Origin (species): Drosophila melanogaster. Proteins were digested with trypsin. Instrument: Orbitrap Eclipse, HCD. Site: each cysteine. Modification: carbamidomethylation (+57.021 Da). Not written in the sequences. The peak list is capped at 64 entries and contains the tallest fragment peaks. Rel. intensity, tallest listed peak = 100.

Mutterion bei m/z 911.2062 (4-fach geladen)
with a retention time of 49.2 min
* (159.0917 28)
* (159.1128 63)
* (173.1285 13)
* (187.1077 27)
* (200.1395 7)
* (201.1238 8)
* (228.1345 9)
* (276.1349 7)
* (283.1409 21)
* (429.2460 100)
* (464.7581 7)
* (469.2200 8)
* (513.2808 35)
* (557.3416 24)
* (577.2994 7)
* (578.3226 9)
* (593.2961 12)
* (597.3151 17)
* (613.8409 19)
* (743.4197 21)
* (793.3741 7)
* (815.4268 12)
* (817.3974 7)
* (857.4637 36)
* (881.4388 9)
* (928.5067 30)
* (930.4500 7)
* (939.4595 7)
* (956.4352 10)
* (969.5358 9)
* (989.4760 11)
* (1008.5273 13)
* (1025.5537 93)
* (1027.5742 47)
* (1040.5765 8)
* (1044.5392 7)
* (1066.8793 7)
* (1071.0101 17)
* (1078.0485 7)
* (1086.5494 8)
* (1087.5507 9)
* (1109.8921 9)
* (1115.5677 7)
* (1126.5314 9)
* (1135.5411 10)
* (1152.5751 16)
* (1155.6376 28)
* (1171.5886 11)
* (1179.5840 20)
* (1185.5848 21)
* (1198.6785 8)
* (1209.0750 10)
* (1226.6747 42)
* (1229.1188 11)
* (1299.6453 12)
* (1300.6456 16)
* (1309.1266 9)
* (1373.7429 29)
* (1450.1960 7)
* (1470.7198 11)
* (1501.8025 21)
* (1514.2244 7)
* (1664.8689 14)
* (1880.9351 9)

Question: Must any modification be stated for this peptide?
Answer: Negative.

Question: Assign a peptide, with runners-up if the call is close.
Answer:
1. SVEETLRLVQAFQYTDKYGEVCPANWKPGQK 99%

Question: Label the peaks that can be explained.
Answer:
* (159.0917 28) [W immonium]
* (159.1128 63) [a2]
* (173.1285 13) [?]
* (187.1077 27) [b2]
* (200.1395 7) [int VQ-CO]
* (201.1238 8) [?]
* (228.1345 9) [int VQ]
* (276.1349 7) [int FQ]
* (283.1409 21) [int PAN]
* (429.2460 100) [y4]
* (464.7581 7) [b8++]
* (469.2200 8) [int PANW]
* (513.2808 35) [y9++]
* (557.3416 24) [y5]
* (577.2994 7) [?]
* (578.3226 9) [b10++]
* (593.2961 12) [y10++]
* (597.3151 17) [int PANWK]
* (613.8409 19) [b11++]
* (743.4197 21) [y6]
* (793.3741 7) [?]
* (815.4268 12) [b7]
* (817.3974 7) [y14++]
* (857.4637 36) [y7]
* (881.4388 9) [y15++]
* (928.5067 30) [b8]
* (930.4500 7) [y16-NH3++]
* (939.4595 7) [?]
* (956.4352 10) [?]
* (969.5358 9) [?]
* (989.4760 11) [y17++]
* (1008.5273 13) [y9-NH3]
* (1025.5537 93) [y9]
* (1027.5742 47) [b9]
* (1040.5765 8) [?]
* (1044.5392 7) [?]
* (1066.8793 7) [?]
* (1071.0101 17) [y18++]
* (1078.0485 7) [b18-NH3++]
* (1086.5494 8) [b18++]
* (1087.5507 9) [?]
* (1109.8921 9) [?]
* (1115.5677 7) [?]
* (1126.5314 9) [y19-NH3++]
* (1135.5411 10) [?]
* (1152.5751 16) [y29+++]
* (1155.6376 28) [b10]
* (1171.5886 11) [?]
* (1179.5840 20) [b20++]
* (1185.5848 21) [y10]
* (1198.6785 8) [a11]
* (1209.0750 10) [?]
* (1226.6747 42) [b11]
* (1229.1188 11) [b21++]
* (1299.6453 12) [?]
* (1300.6456 16) [?]
* (1309.1266 9) [b22++]
* (1373.7429 29) [b12]
* (1450.1960 7) [b25++]
* (1470.7198 11) [y13]
* (1501.8025 21) [b13]
* (1514.2244 7) [?]
* (1664.8689 14) [b14]
* (1880.9351 9) [b16]

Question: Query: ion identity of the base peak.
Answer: The m/z 429.2460 peak is y4, meaning the last 4 residues (PGQK), charge 1+.